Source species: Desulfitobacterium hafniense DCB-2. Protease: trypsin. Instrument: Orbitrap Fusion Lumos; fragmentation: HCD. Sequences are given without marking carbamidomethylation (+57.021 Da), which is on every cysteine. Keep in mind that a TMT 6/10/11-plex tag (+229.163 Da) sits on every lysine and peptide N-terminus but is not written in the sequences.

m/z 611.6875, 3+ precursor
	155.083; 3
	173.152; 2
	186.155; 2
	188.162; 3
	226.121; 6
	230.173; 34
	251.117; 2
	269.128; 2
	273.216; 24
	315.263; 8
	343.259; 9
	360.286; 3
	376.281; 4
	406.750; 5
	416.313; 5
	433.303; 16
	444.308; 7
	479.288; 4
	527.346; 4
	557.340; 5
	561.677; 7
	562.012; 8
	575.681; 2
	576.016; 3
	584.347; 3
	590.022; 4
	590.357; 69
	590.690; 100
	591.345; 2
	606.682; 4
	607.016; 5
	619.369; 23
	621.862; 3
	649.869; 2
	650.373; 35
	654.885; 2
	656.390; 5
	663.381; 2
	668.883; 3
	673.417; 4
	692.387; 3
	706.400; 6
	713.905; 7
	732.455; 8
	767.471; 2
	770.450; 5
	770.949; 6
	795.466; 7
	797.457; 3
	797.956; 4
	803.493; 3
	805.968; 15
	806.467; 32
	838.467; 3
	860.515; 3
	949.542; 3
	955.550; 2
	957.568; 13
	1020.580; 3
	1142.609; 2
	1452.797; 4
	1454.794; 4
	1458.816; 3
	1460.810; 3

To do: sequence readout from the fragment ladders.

Since the precursor at m/z 611.6875 has charge 3+, its neutral mass is 1832.041 Da.

From the C-terminus, the y series, with water plus one proton (19.018) as its origin:
y1 376.281: +357.263 = K(+229.16)
y2 433.303: +57.022 = G
y? 619.369: +186.066 = a gap that fits W, or A + D, or E + G (order open)
y? 732.455: +113.086 = L/I
y? 803.493: +71.038 = A
y? 860.515: +57.022 = G
y? 957.568: +97.053 = P
How far from the last y ion to MH+? 875.48 = a stretch that the mass alone does not identify

The b ions, taken from the N-terminus, build up from a proton (1.007):
b1 343.259: +342.252 = L/I with the terminal +229.16
b2 444.308: +101.049 = T
b3 591.345: +147.037 = M(+15.99)

Across the two ladders, b 591.345 to the complement of y 957.568: 285.14 = a gap that fits E + R, or V + W (order open)

What the steps support is LTM[Oxidation]<285.14>PGAL<186.066>GK; they leave the rest open. Leu and Ile weigh the same, so both are written L.

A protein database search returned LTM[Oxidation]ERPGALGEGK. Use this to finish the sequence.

ER weighs 285.144, for the gap of 285.14.
GE weighs 186.064, for the gap of 186.066.
The whole peptide comes to 1832.023 Da, against 1832.041 measured.

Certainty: 99%
Peak annotations:
- 376.281: y1
- 433.303: y2
- 619.369: y4
- 732.455: y5
- 803.493: y6
- 860.515: y7
- 957.568: y8
- 479.288: y8²⁺
- 557.340: y9²⁺
- 621.862: y10²⁺
- 343.259: b1
- 444.308: b2
- 591.345: b3
- 527.346: b3-CH4SO
- 656.390: b4-CH4SO
- 315.263: a1
- 416.313: a2
- 590.357: precursor-CH4SO³⁺
- 230.173: intact tag
- 590.690: precursor-CH4SO³⁺ iso1